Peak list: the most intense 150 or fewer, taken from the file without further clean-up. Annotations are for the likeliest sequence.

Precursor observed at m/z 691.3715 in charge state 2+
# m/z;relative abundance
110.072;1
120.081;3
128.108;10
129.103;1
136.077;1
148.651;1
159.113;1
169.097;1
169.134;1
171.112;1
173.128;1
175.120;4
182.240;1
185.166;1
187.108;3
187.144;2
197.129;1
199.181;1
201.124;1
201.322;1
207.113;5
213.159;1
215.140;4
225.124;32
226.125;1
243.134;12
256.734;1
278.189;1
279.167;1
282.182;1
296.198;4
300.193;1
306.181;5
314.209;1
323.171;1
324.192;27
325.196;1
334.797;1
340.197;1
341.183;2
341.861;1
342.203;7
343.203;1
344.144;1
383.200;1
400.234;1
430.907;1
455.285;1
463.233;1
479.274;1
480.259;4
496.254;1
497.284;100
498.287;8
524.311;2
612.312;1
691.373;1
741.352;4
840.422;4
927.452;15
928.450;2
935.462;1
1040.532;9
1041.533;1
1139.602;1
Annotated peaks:
175.120	y(1)
400.234	y(3)
497.284	y(4)
612.312	y(5)
741.352	y(6)
840.422	y(7)
927.452	y(8)
1040.532	y(9)
1139.602	y(10)
243.134	b(2)
342.203	b(3)
455.285	b(4)
383.200	y(3)-NH3
479.274	y(4)-H2O
480.259	y(4)-NH3
225.124	b(2)-H2O
324.192	b(3)-H2O
524.311	b(5)-H2O
128.108	a(1)
215.140	a(2)
314.209	a(3)
691.373	parent++
159.113	int SV-CO
169.097	int SV-H2O
173.128	int IS-CO
185.166	int VI-CO
187.108	int SV
201.124	int IS
213.159	int VI
282.182	int SVI-H2O
300.193	int SVI
323.171	int PPQ
344.144	int VED
226.125	b(2)-H2O isotope
325.196	b(3)-H2O isotope
343.203	b(3) isotope
498.287	y(4) isotope
928.450	y(8) isotope
1041.533	y(9) isotope
Likeliest peptide: [Acetyl]-LSVISVEDPPQR [fairly confident, 85%]
Monoisotopic mass: 1380.7249 Da
Precursor mass error: +2.6 ppm
Intensity explained: 88%
Backbone bonds with an ion: 9 of 11
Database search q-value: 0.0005
Organism: Homo sapiens
Residues the ladder does not order: L1-S2, P10-Q11

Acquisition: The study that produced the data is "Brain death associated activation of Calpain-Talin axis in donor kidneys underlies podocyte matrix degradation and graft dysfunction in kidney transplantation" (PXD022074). Organism(s): Homo sapiens. Sample details: run type: fraction series; material: kidney cortex biopsy, pooled; fraction: gel slice 18. Digest: trypsin. The peptides were measured on Q Exactive HF.